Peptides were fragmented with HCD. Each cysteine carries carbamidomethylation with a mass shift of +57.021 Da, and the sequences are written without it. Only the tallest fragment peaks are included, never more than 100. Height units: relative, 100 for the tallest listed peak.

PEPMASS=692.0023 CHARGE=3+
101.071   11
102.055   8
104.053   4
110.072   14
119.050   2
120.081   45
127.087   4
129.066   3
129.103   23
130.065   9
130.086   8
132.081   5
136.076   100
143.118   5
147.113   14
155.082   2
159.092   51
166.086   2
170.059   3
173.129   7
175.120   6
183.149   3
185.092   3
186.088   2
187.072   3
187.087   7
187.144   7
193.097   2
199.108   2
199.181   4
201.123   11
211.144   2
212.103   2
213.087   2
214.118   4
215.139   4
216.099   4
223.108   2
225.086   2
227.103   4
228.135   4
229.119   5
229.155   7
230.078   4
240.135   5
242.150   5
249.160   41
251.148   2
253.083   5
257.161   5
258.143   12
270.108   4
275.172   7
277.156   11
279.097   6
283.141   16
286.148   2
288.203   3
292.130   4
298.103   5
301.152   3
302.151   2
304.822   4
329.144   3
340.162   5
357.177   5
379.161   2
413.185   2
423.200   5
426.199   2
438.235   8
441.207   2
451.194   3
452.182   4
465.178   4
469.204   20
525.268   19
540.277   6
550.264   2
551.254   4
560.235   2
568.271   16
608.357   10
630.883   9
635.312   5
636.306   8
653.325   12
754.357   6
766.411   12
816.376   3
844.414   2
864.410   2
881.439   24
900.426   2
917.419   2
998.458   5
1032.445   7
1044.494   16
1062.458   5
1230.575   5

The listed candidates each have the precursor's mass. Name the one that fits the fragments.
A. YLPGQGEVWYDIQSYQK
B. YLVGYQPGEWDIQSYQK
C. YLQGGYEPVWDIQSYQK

Choice A (YLPGQGEVWYDIQSYQK).

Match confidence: 99%
Assigned peaks: 101.07 [imm Q] | 102.06 [imm E] | 127.09 [internal-PG-CO] | 129.10 [y1-H2O] | 130.09 [y1-NH3] | 136.08 [imm Y] | 147.11 [y1] | 155.08 [internal-PG] | 159.09 [imm W] | 183.15 [internal-LP-CO] | 186.09 [internal-GQ] | 187.07 [internal-GE] | 201.12 [internal-EV-CO] | 211.14 [internal-LP] | 216.10 [internal-QS] | 229.12 [internal-EV] | 242.15 [internal-IQ] | 249.16 [a2] | 257.16 [y2-H2O] | 258.14 [y2-NH3] | 275.17 [y2] | 277.16 [b2] | 279.10 [internal-YD] | 283.14 [internal-PGQ] | 292.13 [internal-YQ] | 340.16 [internal-PGQG] | 357.18 [internal-DIQ] | 379.16 [internal-QSY] | 438.24 [y3] | 465.18 [internal-WYD] | 469.20 [internal-PGQGE] | 525.27 [y4] | 568.27 [internal-PGQGEV] | 635.31 [y5-H2O] | 636.31 [y5-NH3] | 653.33 [y5] | 766.41 [y6] | 844.41 [b8] | 864.41 [y7-NH3] | 881.44 [y7] | 1044.49 [y8] | 1230.58 [y9]